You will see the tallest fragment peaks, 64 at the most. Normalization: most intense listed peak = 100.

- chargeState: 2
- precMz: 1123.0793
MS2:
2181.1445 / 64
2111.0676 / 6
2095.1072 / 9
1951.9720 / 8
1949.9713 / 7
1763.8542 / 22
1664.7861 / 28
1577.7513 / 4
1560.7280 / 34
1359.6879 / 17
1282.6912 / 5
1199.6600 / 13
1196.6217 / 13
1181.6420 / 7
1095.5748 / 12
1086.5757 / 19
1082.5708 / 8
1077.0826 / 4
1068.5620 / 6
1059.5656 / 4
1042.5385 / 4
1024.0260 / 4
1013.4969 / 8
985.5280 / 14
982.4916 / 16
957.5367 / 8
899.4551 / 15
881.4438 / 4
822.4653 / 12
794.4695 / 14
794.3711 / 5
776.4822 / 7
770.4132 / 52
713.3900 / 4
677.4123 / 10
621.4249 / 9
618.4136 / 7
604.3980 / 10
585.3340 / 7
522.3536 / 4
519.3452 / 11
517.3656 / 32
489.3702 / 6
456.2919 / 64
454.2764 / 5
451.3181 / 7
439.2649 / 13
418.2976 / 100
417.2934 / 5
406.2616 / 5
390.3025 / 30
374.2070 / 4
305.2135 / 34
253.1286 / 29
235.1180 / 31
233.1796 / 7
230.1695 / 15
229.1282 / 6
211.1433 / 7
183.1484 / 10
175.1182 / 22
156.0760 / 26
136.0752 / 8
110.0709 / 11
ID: (+304.21)-LVSW(+31.99)YTLM(+15.99)EGQEPIAR
Assignment confidence: 90%
Modified residues: a TMTpro tag on the N-terminus, dioxidation on W4 and oxidation on M8 | Elemental formula: C94[13C]7H158N22[15N]2O31S | Calculated monoisotopic mass: 2244.1421 Da | Precursor error: +0.9 ppm | Explained intensity: 64% | Backbone bonds with an ion: 13 of 15 | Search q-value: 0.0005 | Protein: Ubiquitin carboxyl-terminal hydrolase 15 (Usp15, Q8R5H1) | Protein positions: 100-115 | Observed mass: 2244.144 Da
Marked peaks:
- 136.0752: Imm-Y
- 175.1182: y1
- 183.1484: internal PI-CO
- 211.1433: internal PI
- 229.1282: y2-NH3
- 305.2135: cleaved tag
- 390.3025: a1
- 418.2976: b1
- 439.2649: y4-NH3
- 456.2919: y4
- 489.3702: a2
- 517.3656: b2
- 585.3340: y5
- 604.3980: b3
- 713.3900: y6
- 770.4132: y7
- 794.4695: a4
- 822.4653: b4
- 881.4438: y8-H2O
- 899.4551: y8
- 957.5367: a5
- 982.4916: y9-CH4SO
- 985.5280: b5
- 1068.5620: b6-H2O
- 1086.5757: b6
- 1095.5748: y10-CH4SO
- 1181.6420: b7-H2O
- 1196.6217: y11-CH4SO
- 1199.6600: b7
- 1282.6912: b8-CH4SO
- 1359.6879: y12-CH4SO
- 1577.7513: y13-CH4SO
- 1664.7861: y14-CH4SO
- 1763.8542: y15-CH4SO

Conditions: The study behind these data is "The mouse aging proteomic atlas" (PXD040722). In terms of species, the sample is from Mus musculus. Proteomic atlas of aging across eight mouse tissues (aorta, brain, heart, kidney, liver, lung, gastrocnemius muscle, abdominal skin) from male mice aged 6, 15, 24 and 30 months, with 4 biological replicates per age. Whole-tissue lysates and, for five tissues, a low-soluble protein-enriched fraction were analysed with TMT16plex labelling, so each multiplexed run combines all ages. Conditions of this sample: strain: C57BL/6J; genotype: wild type; mixed in run: ages 6, 15, 24 and 30 months. For digestion, trypsin was used. Mass spectrometer: Orbitrap Fusion Lumos.